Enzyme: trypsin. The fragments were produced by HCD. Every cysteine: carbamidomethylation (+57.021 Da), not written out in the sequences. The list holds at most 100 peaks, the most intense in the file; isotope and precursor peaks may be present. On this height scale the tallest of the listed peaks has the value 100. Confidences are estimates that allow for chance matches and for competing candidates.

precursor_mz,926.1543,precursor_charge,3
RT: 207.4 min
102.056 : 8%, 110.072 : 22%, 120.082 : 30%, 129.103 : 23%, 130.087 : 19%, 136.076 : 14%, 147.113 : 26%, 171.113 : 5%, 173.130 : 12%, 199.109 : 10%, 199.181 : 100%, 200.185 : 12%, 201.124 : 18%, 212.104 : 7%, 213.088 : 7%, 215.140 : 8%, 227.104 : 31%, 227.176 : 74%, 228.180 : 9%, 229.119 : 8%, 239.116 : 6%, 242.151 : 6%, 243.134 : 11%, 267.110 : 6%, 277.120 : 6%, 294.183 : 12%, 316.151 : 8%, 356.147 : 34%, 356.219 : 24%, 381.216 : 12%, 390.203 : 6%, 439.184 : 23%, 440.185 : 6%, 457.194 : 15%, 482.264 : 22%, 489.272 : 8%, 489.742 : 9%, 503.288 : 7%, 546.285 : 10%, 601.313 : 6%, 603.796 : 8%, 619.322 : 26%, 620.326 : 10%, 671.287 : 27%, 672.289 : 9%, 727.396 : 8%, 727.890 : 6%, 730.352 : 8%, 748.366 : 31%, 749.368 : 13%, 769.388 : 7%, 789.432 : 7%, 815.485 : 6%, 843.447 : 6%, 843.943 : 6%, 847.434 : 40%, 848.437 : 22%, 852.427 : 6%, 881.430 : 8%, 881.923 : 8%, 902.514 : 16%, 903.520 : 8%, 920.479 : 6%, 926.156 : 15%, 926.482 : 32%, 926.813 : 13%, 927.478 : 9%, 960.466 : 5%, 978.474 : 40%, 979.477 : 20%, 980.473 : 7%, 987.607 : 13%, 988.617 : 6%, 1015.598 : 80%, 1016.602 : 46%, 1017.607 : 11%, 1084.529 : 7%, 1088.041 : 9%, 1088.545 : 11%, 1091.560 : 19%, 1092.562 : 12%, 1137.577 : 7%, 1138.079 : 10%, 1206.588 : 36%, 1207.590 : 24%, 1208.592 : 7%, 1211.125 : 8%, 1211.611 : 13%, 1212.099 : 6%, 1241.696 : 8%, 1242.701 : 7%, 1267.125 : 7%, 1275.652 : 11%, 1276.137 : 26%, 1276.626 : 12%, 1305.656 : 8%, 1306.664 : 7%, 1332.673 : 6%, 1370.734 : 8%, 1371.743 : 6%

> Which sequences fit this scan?
ILEFVGRSLPEETVDLMVEHTSFK 0.99

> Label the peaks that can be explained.
147.113 [y1], 294.183 [y2], 381.216 [y3], 482.264 [y4], 619.322 [y5], 748.366 [y6], 847.434 [y7], 978.474 [y8], 489.742 [y8++], 1091.560 [y9], 546.285 [y9++], 1206.588 [y10], 603.796 [y10++], 1305.656 [y11], 881.430 [y15++], 1088.041 [y19++], 1137.577 [y20++], 1211.125 [y21++], 227.176 [b2], 356.219 [b3], 503.288 [b4], 815.485 [b7], 902.514 [b8], 1015.598 [b9], 1241.696 [b11], 1370.734 [b12], 843.447 [b15++], 129.103 [y1-H2O], 130.087 [y1-NH3], 601.313 [y5-H2O], 730.352 [y6-H2O], 960.466 [y8-H2O], 1267.125 [y22-NH3++], 727.396 [b13-H2O++], 199.181 [a2], 987.607 [a9], 920.479 [precursor-NH3+++], 926.156 [precursor+++], 173.130 [int SL-CO], 199.109 [int PE-CO], 201.124 [int SL], 215.140 [int LE-CO], 227.104 [int PE], 229.119 [int DL], 239.116 [int HT], 243.134 [int LE], 267.110 [int EH], 277.120 [int EF], 316.151 [int TVD], 356.147 [int PEE], 390.203 [int LEF], 457.194 [int PEET], 489.272 [int LEFV], 671.287 [int PEETVD], 102.056 [immonium E], 110.072 [immonium H], 120.082 [immonium F], 200.185 [a2 isotope], 228.180 [b2 isotope], 620.326 [y5 isotope], 672.289 [int PEETVD isotope], 749.368 [y6 isotope], 843.943 [b15++ isotope], 848.437 [y7 isotope], 903.520 [b8 isotope], 926.482 [precursor+++ isotope], 926.813 [precursor+++ 2nd isotope], 979.477 [y8 isotope], 980.473 [y8 2nd isotope], 988.617 [a9 isotope], 1016.602 [b9 isotope], 1017.607 [b9 2nd isotope], 1088.545 [y19++ isotope], 1092.562 [y9 isotope], 1138.079 [y20++ isotope], 1207.590 [y10 isotope], 1208.592 [y10 2nd isotope], 1242.701 [b11 isotope], 1306.664 [y11 isotope], 1371.743 [b12 isotope]